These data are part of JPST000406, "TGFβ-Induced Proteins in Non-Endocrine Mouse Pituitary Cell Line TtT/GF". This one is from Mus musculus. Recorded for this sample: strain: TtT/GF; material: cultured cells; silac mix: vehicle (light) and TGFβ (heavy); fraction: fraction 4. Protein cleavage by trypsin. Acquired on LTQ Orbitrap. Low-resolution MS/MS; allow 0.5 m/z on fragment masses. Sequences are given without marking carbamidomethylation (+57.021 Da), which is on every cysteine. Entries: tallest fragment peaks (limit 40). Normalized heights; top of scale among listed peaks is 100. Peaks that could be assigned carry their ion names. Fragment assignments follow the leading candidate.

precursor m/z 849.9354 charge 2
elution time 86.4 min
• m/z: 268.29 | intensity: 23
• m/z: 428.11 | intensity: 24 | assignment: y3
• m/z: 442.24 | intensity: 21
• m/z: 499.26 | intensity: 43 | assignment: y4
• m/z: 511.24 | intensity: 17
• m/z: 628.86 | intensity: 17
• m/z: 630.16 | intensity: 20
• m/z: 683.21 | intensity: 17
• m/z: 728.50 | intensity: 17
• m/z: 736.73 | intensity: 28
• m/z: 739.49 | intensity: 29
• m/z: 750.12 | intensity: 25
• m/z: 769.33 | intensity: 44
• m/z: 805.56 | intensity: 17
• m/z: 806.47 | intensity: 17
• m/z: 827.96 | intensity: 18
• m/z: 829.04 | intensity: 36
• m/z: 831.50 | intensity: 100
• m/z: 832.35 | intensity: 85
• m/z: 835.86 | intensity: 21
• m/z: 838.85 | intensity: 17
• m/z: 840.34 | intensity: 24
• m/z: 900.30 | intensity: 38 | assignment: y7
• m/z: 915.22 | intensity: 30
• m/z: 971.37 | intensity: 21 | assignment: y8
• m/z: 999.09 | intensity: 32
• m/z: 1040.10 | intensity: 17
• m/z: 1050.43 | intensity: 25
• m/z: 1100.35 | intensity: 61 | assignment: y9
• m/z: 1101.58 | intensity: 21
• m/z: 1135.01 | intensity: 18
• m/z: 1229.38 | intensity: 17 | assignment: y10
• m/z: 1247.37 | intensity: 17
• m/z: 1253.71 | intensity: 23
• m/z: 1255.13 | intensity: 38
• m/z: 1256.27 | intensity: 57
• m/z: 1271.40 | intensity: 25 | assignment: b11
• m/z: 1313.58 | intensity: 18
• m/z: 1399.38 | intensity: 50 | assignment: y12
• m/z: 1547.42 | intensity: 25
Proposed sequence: WLGLEEACQLAQFK(+6), 0.99
Mods: a heavy SILAC label on K14; Monoisotopic mass: 1697.8543 Da; Mass error: +1.2 ppm; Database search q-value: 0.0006; From protein: Bis(5'-nucleosyl)-tetraphosphatase [asymmetrical] (Nudt2, P56380); Residues: 116-129; Taxon: Mus musculus; Observed mass: 1697.856 Da